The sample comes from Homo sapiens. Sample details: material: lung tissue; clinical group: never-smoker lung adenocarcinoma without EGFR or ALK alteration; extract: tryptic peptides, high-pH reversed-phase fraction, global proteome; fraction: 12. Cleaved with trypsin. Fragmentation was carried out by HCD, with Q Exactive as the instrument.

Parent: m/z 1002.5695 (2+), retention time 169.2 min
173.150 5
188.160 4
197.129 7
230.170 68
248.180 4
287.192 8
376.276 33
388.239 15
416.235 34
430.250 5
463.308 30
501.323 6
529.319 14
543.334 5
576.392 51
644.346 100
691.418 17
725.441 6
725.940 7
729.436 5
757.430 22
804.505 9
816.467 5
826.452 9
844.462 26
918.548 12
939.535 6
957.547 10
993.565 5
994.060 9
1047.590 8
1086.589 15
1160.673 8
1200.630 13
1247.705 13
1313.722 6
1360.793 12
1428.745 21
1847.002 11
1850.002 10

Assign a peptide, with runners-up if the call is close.
#1 (+229.16)-GELDLSLENLDLSK(+229.16), near certain

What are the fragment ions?
644.346 is b4, 230.170 is tag ion, 576.392 is y3, 416.235 is b2, 376.276 is y1, 463.308 is y2, 844.462 is b6, 757.430 is b5, 1428.745 is b11, 691.418 is y4, 1086.589 is b8, 388.239 is a2, 529.319 is b3, 1247.705 is y9, 1200.630 is b9, 1360.793 is y10, 918.548 is y6, 957.547 is b7, 826.452 is b6-H2O, 994.060 is precursor-NH3++, 804.505 is y5, 1047.590 is y7, 1160.673 is y8, 287.192 is b1, 501.323 is a3, 939.535 is b7-H2O, 1313.722 is b10, 816.467 is a6, 729.436 is a5, 993.565 is precursor-H2O++

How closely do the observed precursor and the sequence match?
The error is +2.6 ppm, given a calculated m/z of 1002.5669.

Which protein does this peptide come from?
OTU domain-containing protein 4 (OTUD4, Q01804), residues 888 to 901.

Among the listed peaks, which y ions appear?
y1, y2, y3, y4, y5, y6, y7, y8, y9 and y10.

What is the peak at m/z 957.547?
m/z 957.547 corresponds to b7, i.e. the first 7 residues (GELDLSL), charge 1+.